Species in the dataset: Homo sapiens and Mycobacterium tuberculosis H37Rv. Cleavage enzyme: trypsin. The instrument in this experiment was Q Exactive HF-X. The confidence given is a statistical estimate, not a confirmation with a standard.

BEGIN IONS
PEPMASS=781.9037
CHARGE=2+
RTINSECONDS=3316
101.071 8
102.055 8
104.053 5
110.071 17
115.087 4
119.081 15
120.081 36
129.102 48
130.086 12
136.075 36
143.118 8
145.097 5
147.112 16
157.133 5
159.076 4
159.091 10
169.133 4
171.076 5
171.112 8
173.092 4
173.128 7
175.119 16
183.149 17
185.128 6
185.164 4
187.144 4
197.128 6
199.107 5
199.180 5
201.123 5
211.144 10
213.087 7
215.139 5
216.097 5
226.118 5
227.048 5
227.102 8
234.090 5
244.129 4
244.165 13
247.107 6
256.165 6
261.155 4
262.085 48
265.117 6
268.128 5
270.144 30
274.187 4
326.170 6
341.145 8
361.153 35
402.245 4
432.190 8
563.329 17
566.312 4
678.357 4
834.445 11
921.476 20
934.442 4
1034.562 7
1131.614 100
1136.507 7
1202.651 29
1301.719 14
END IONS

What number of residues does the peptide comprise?
14 amino acid residues.

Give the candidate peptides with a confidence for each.
TC(+57.02)VAPLSGVDFQLR (confidence 99%)

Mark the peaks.
mz,ion
1131.614,y10+
262.085,b2+
120.081,imm F
361.153,b3+
1202.651,y11+
921.476,y8+
563.329,y4+
183.149,int PL-CO
175.119,y1+
1301.719,y12+
834.445,y7+
211.144,int PL
101.071,imm Q
171.112,int VA
143.118,int VA-CO
432.190,b4+
173.128,int LS-CO
1034.562,y9+
201.123,int LS
234.090,a2+
226.118,int SGV-H2O
244.129,int SGV
678.357,y5+
566.312,y10++

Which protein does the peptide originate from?
Alpha-1B-glycoprotein (A1BG, P04217, Homo sapiens), residues 231 to 244.

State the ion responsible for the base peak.
m/z 1131.614, ion y10+, the last 10 residues (PLSGVDFQLR), charge 1+.